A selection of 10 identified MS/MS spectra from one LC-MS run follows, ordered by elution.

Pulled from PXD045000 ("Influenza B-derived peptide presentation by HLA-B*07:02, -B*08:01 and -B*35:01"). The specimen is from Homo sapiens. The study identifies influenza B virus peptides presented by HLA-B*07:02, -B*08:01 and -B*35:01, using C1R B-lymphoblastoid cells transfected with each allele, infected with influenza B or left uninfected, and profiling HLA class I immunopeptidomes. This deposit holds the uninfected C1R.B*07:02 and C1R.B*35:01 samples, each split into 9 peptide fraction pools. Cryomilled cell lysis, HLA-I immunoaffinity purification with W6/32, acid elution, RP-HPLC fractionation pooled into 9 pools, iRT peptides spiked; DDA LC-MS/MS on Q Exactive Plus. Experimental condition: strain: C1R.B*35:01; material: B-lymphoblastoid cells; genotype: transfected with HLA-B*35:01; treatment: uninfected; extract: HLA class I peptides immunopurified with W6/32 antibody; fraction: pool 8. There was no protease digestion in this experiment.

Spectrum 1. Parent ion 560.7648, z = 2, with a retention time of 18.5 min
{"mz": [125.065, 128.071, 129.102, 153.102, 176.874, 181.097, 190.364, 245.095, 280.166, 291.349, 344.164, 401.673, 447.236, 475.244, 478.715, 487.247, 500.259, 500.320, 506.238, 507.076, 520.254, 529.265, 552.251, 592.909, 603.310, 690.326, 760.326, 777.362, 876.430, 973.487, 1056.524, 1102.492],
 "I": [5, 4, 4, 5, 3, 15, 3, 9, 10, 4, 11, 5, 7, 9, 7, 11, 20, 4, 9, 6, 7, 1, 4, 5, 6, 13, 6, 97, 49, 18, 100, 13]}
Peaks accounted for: 475.244 (y(3)) | 603.310 (y(4)) | 690.326 (y(5)) | 777.362 (y(6)) | 876.430 (y(7)) | 973.487 (y(8)) | 487.247 (y(8)^2) | 245.095 (b(2)) | 344.164 (b(3)) | 760.326 (y(6)-NH3) | 181.097 (b(2)-CH4SO) | 280.166 (b(3)-CH4SO) | 552.251 (prec-NH3^2)
Proposed sequence: M[Oxidation]PVSSQHRY
ID confidence: 99%
Other candidates: nothing close

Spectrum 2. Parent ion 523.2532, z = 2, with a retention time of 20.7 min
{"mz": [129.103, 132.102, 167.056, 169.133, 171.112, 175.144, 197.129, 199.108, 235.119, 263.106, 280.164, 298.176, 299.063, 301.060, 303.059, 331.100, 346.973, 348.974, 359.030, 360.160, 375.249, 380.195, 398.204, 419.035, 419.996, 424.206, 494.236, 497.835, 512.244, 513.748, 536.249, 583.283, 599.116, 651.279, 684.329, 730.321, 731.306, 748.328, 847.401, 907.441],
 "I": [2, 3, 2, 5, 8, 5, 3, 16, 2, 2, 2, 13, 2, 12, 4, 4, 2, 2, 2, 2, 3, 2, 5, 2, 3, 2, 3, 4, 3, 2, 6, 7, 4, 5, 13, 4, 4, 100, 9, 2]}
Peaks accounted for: 536.249 (y(5)) | 651.279 (y(6)) | 748.328 (y(7)) | 847.401 (y(8)) | 424.206 (y(8)^2) | 199.108 (b(2)) | 298.176 (b(3)) | 684.329 (y(7)-CH4SO) | 730.321 (y(7)-H2O) | 731.306 (y(7)-NH3) | 280.164 (b(3)-H2O) | 171.112 (a(2)) | 169.133 (int(PV-CO)) | 197.129 (int(PV)) | 398.204 (int(PDGK)) | 512.244 (int(PDGKN)) | 583.283 (int(PDGKNA))
Proposed sequence: TPVPDGKNAM[Oxidation]
ID confidence: 90%
Other candidates: nothing close

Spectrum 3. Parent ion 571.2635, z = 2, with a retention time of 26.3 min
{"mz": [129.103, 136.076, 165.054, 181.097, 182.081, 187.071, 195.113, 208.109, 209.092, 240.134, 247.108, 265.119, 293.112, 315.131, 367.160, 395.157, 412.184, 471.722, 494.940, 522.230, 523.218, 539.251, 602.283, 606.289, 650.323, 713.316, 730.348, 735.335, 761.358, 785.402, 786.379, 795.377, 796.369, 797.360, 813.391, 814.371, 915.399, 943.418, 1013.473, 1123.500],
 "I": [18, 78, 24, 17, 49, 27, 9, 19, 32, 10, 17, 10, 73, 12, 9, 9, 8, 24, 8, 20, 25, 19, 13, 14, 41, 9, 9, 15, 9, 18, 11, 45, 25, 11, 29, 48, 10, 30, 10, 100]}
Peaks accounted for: 182.081 (y(1)) | 602.283 (y(4)) | 730.348 (y(5)) | 1013.473 (y(8)) | 412.184 (b(4)) | 293.112 (y(2)-H2O) | 713.316 (y(5)-NH3) | 208.109 (b(2)-H2O) | 209.092 (b(2)-NH3) | 395.157 (b(4)-NH3) | 522.230 (b(5)-H2O) | 523.218 (b(5)-NH3) | 650.323 (b(6)-H2O) | 813.391 (b(7)-H2O) | 814.371 (b(7)-NH3) | 943.418 (b(8)-NH3) | 471.722 (b(8)-H2O^2) | 187.071 (int(GE)) | 315.131 (int(GEQ)) | 136.076 (Y immonium)
Proposed sequence: QPGEQKYEY
ID confidence: 99%
Other candidates: nothing close

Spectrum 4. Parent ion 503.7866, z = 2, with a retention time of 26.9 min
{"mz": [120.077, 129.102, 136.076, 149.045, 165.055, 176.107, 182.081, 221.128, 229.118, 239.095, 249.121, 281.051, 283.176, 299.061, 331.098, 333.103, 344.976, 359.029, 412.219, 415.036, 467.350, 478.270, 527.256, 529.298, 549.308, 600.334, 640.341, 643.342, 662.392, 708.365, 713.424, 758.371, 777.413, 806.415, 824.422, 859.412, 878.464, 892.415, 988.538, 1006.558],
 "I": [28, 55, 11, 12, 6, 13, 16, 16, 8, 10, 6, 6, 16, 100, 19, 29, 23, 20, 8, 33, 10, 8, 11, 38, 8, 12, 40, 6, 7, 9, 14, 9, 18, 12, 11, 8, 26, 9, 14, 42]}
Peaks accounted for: 478.270 (y(4)) | 549.308 (y(5)) | 662.392 (y(6)) | 777.413 (y(7)) | 878.464 (y(8)) | 529.298 (b(5)) | 713.424 (y(7)-CH4SO) | 1006.558 (prec)
Proposed sequence: KTDLAKALM[Oxidation]
ID confidence: 90%
Other candidates: nothing close

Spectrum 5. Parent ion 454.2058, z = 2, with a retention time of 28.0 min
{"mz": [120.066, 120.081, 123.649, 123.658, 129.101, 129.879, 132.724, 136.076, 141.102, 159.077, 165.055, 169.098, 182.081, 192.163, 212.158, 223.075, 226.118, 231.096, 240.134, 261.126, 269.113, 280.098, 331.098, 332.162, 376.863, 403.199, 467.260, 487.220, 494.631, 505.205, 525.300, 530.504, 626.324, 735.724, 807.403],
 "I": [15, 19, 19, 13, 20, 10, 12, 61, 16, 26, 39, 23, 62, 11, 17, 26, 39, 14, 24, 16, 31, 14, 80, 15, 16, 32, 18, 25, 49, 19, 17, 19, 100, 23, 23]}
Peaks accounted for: 223.075 (y(2)) | 280.098 (y(3)) | 505.205 (y(5)) | 261.126 (b(2)) | 332.162 (b(3)) | 403.199 (b(4)) | 159.077 (y(2)-CH4SO) | 136.076 (Y immonium)
Proposed sequence: YPAAPQGGM[Oxidation]
ID confidence: 99%
Other candidates: nothing close

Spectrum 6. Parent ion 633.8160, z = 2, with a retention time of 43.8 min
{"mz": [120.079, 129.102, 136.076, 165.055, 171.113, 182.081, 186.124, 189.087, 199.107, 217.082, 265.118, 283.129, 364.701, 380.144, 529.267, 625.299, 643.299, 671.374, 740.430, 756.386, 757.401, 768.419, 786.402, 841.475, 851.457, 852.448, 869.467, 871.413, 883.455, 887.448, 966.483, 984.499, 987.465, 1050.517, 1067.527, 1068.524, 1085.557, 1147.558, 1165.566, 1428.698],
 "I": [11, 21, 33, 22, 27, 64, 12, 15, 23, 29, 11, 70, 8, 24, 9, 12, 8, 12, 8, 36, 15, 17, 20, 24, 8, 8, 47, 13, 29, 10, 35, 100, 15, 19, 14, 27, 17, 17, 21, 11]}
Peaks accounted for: 182.081 (y(1)) | 283.129 (y(2)) | 1068.524 (y(9)) | 1165.566 (y(10)) | 199.107 (b(2)) | 529.267 (b(5)) | 643.299 (b(6)) | 756.386 (b(7)) | 869.467 (b(8)) | 984.499 (b(9)) | 1085.557 (b(10)) | 265.118 (y(2)-H2O) | 380.144 (y(3)-H2O) | 1050.517 (y(9)-H2O) | 1147.558 (y(10)-H2O) | 851.457 (b(8)-H2O) | 852.448 (b(8)-NH3) | 966.483 (b(9)-H2O) | 1067.527 (b(10)-H2O) | 171.113 (a(2)) | 841.475 (a(8)) | 625.299 (prec-NH3^2) | 189.087 (int(DT-CO)) | 217.082 (int(DT)) | 136.076 (Y immonium)
Proposed sequence: TPSDKNLLDTY
ID confidence: 99%
Other candidates: nothing close

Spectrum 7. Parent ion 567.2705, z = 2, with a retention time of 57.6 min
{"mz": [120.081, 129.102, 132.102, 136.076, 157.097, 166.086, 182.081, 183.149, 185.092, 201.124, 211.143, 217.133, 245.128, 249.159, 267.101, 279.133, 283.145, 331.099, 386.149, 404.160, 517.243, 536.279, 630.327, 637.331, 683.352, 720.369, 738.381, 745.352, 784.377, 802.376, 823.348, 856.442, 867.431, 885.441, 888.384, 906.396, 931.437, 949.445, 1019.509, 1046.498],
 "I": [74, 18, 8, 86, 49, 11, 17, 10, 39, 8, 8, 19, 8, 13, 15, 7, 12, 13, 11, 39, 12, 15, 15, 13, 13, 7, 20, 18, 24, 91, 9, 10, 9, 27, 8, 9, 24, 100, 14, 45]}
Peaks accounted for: 267.101 (y(2)) | 404.160 (y(3)) | 517.243 (y(4)) | 630.327 (y(5)) | 745.352 (y(6)) | 802.376 (y(7)) | 949.445 (y(8)) | 1046.498 (y(9)) | 185.092 (b(2)) | 867.431 (b(8)) | 386.149 (y(3)-H2O) | 738.381 (y(7)-CH4SO) | 885.441 (y(8)-CH4SO) | 931.437 (y(8)-H2O) | 157.097 (a(2)) | 217.133 (int(PF-CO)) | 245.128 (int(PF)) | 120.081 (F immonium)
Proposed sequence: SPFGDLLHTM[Oxidation]
ID confidence: 99%
Other candidates: nothing close

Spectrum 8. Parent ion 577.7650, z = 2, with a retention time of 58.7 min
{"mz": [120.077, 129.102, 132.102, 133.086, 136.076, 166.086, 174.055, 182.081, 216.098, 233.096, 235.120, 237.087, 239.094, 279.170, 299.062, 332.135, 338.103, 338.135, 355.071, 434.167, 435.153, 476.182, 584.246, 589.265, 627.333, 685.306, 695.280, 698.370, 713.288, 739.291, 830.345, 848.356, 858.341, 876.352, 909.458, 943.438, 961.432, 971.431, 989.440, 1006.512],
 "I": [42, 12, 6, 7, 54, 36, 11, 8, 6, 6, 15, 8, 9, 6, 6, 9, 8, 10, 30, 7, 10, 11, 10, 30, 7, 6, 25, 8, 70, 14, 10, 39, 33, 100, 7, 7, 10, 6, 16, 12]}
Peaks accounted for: 166.086 (y(1)) | 279.170 (y(2)) | 235.120 (b(2)) | 584.246 (b(5)) | 713.288 (b(6)) | 876.352 (b(7)) | 989.440 (b(8)) | 332.135 (b(3)-H2O) | 695.280 (b(6)-H2O) | 858.341 (b(7)-H2O) | 971.431 (b(8)-H2O) | 848.356 (a(7)) | 739.291 (int(PDYAEY)) | 136.076 (Y immonium)
Proposed sequence: HPDYAEYIF
ID confidence: 99%
Other candidates: nothing close

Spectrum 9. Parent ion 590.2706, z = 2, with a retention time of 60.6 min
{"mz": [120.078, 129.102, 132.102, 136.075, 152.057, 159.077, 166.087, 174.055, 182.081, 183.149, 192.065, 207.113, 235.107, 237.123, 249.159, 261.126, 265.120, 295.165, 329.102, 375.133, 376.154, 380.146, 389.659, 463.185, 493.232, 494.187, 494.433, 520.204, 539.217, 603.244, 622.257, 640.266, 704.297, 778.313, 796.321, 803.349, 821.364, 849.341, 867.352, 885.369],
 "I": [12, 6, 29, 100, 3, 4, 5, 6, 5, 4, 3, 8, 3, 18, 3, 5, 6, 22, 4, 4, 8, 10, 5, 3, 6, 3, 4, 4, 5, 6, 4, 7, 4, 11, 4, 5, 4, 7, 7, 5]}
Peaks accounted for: 132.102 (y(1)) | 295.165 (y(2)) | 265.120 (b(2)) | 380.146 (b(3)) | 493.232 (b(4)) | 640.266 (b(5)) | 885.369 (b(8)) | 622.257 (b(5)-H2O) | 796.321 (b(7)-H2O) | 867.352 (b(8)-H2O) | 237.123 (a(2)) | 159.077 (int(SA)) | 207.113 (int(AY-CO)) | 235.107 (int(AY)) | 261.126 (int(LM[Oxidation])) | 376.154 (int(DLM[Oxidation])) | 463.185 (int(DLM[Oxidation]S)) | 539.217 (int(YDLM[Oxidation])) | 136.075 (Y immonium)
Proposed sequence: TYDLM[Oxidation]SSAYL
ID confidence: 99%
Other candidates: nothing close

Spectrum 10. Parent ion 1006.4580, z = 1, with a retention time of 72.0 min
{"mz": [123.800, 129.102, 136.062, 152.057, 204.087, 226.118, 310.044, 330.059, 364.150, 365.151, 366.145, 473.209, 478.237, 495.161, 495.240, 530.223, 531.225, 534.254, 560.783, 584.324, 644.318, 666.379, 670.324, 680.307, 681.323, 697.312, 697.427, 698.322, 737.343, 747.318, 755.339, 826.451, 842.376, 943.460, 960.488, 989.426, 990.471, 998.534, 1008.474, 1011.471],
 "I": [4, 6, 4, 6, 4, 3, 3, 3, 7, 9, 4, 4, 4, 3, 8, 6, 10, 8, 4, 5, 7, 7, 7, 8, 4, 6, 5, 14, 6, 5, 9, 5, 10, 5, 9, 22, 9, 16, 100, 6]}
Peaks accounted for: 473.209 (y(4)) | 530.223 (y(5)) | 364.150 (b(3)) | 534.254 (b(5)) | 697.312 (b(6)) | 989.426 (prec-NH3)
Proposed sequence: TFDIGYGSF
ID confidence: 90%
Other candidates: nothing close